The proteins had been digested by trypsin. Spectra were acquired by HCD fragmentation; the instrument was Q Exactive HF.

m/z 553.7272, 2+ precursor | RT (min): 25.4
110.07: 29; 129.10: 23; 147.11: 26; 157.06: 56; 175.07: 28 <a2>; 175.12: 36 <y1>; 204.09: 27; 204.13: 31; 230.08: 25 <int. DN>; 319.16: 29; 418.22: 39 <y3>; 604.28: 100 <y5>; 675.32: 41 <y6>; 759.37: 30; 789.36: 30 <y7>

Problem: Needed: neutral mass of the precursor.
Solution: By the relation M = (m/z − 1.00728) × 2, M is 1105.440 Da.

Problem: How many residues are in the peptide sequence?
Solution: A total of 10 residues.

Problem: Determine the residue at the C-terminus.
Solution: Arginine (R)

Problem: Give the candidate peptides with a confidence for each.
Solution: SDDNAGEWGR
Reliability: confident